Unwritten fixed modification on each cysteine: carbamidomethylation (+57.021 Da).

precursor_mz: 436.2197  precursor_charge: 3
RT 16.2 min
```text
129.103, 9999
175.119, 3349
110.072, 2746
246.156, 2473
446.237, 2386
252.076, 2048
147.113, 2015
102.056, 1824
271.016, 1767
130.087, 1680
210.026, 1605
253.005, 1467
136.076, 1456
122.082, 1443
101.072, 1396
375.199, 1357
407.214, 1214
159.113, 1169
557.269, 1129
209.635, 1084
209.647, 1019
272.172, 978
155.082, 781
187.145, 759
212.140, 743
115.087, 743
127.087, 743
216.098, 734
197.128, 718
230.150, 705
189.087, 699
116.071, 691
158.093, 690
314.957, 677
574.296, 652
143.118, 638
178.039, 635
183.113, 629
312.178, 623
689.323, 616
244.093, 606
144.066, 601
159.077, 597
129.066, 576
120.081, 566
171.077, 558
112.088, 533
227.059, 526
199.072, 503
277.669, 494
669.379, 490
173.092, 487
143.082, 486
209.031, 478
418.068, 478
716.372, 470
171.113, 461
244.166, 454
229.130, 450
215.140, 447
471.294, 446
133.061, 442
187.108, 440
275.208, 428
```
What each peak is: 175.119 (y1 +R) | 246.156 (y2 +A) | 375.199 (y3 +E) | 446.237 (y4 +A) | 574.296 (y5 +Q) | 689.323 (y6 +D) | 230.150 (b2 +TK) | 471.294 (b4 +QL) | 158.093 (y1-NH3) | 229.130 (y2-NH3) | 557.269 (y5-NH3) | 212.140 (b2-H2O) | 101.072 (Q immonium) | 102.056 (E immonium) | 112.088 (R-NH3 immonium)
Candidate peptides:
- TKQLM[Oxidation]DQAEAR [near certain, 98%]
PTMs: oxidation on M5; Molecular formula: C52H91N17O20S; Calculated mass: 1305.6347 Da; Matched intensity: 27%; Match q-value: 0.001; Observed mass: 1305.637 Da; Order taken from the database: T1-K2, Q3-L4

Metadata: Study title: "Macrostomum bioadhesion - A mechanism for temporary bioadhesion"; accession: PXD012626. Organism of origin: Macrostomum lignano. Experimental condition: strain: DV1. The digestion used trypsin. Mass spectrometer Q Exactive, fragmentation HCD.